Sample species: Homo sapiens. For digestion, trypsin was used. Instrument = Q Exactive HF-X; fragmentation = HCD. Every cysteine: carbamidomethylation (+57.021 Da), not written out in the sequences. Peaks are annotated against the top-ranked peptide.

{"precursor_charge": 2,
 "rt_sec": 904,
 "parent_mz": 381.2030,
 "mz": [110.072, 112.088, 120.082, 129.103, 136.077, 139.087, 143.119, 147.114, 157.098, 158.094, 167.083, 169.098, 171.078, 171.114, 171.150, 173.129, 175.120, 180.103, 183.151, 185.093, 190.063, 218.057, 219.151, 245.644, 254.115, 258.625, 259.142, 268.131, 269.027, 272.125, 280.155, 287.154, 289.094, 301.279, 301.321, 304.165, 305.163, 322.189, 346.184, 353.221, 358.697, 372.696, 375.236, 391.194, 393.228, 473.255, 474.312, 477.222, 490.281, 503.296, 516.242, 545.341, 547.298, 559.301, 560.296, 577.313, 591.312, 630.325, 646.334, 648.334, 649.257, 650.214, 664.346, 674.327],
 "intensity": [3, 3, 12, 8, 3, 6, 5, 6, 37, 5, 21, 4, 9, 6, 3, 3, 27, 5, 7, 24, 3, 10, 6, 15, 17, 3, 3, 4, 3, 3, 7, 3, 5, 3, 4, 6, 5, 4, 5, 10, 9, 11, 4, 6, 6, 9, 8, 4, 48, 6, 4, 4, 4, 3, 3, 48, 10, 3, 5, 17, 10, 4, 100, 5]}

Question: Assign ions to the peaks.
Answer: 175.12 y1, 322.19 y2, 393.23 y3, 490.28 y4, 245.64 y4(2+), 577.31 y5, 664.35 y6, 185.09 b2, 272.13 b3, 158.09 y1-NH3, 305.16 y2-NH3, 473.26 y4-NH3, 559.30 y5-H2O, 280.16 y5-H2O(2+), 646.33 y6-H2O, 167.08 b2-H2O, 254.12 b3-H2O, 157.10 a2, 169.10 internal PA, 112.09 imm R-NH3, 120.08 imm F

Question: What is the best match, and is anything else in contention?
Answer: PSSPAFR [99%]

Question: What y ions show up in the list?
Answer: y1, y2, y3, y4, y5 and y6.

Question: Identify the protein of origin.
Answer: Thrombospondin-1 (THBS1, P07996), residues 54 to 60.

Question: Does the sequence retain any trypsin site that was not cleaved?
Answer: No, none.

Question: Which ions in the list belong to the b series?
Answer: b2 and b3.